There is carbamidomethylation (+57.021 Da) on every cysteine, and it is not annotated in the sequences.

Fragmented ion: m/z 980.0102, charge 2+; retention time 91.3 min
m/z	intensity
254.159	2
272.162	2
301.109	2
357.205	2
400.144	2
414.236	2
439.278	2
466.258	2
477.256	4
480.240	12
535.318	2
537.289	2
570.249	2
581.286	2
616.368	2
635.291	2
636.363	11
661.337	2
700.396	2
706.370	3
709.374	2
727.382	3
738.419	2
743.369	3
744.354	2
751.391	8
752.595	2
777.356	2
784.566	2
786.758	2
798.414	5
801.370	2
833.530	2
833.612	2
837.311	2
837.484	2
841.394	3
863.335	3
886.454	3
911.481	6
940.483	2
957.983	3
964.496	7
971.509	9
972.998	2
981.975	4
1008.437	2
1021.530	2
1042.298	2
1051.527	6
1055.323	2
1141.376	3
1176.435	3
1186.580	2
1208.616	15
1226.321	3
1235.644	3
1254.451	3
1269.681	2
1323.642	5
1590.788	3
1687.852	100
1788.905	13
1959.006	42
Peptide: VATPPAVDPAEFFVLTER (90%)
Elemental formula: C91H139N21O27
Precursor mass error: -4.6 ppm
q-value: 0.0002
Protein match: Small ribosomal subunit protein mS26 (MRPS26, Q3SZ86)
Species: Bos taurus
Order taken from the database: V1-A2, P9-E11, F12-R18
Fragment assignments:
mz,ion
272.162,b3
466.258,b5
480.240,int. PPAVD
537.289,b6
636.363,b7
751.391,b8
886.454,y16-NH3 2+
911.481,y7
971.509,prec-NH3 2+
1208.616,y10
1323.642,y11
1590.788,y14
1687.852,y15
1788.905,y16
1959.006,prec

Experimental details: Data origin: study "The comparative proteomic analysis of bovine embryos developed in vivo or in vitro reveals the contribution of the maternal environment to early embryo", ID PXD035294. The origin of the sample is Bos taurus. Proteolysis was carried out with trypsin. Instrument | timsTOF.